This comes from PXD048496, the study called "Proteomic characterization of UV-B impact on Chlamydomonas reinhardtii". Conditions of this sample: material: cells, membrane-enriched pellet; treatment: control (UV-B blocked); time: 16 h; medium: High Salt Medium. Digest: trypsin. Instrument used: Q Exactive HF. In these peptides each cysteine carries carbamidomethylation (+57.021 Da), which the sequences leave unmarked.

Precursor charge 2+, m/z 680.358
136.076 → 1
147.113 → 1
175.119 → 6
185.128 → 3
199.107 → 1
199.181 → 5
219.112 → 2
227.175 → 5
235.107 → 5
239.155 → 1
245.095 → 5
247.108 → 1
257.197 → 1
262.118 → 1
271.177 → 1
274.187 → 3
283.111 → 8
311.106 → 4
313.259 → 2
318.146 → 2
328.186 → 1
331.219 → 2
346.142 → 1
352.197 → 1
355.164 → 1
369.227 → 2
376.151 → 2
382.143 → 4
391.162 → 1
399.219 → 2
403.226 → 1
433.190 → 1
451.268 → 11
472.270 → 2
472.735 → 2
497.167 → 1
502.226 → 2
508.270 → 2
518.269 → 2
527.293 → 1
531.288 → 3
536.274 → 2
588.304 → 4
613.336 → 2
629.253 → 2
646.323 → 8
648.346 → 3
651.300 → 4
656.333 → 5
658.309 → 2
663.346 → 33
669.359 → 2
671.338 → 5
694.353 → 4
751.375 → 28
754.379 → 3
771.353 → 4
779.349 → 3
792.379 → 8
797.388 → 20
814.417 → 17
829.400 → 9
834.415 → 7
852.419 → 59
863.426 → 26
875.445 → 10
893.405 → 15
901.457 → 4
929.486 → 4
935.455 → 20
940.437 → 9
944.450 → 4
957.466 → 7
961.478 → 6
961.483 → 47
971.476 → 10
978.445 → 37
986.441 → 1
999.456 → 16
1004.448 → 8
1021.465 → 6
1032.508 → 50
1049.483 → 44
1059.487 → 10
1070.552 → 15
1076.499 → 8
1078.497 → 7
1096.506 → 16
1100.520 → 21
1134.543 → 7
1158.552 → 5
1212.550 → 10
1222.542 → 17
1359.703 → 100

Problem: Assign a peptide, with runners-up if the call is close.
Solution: ALVDFPEQERR [firm, 98%]

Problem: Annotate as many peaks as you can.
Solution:
175.12 → y1+
185.13 → b2+
331.22 → y2+
399.22 → b4+
472.74 → y7-NH3++
754.38 → b7-H2O+
797.39 → y6-NH3+
814.42 → y6+
944.45 → y7-NH3+
961.48 → y7+
1059.49 → y8-NH3+
1076.50 → y8+
1158.55 → y9-NH3+
1359.70 → precursor+